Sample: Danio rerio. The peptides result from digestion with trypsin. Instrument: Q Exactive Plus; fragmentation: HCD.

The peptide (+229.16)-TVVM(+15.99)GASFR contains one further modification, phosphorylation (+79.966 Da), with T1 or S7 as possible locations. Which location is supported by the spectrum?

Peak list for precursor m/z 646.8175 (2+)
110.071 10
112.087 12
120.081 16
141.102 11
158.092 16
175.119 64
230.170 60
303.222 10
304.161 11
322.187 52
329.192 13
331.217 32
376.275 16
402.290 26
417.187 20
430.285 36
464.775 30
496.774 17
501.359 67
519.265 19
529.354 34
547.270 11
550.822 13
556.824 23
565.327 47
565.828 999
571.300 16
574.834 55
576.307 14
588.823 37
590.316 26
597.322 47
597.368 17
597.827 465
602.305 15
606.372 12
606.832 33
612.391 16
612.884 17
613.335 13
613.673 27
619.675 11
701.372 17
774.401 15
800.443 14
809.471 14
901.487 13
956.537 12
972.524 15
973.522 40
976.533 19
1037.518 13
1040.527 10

Modified at S7: (+229.16)-TVVM(+15.99)GAS(+79.97)FR. S7, not T1, is consistent with b1 at 331.217, b2 at 430.285 and b3 at 529.354.

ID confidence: 99%
Matched peaks: [(112.087, "imm. R-NH3"), (120.081, "imm. F"), (158.092, "y1-NH3"), (175.119, "y1"), (230.170, "whole tag"), (303.222, "a1"), (322.187, "y2"), (331.217, "b1"), (402.290, "a2"), (430.285, "b2"), (501.359, "a3"), (519.265, "y5-H3PO4"), (529.354, "b3"), (597.827, "precursor-H3PO4++"), (612.391, "b4-CH4SO")]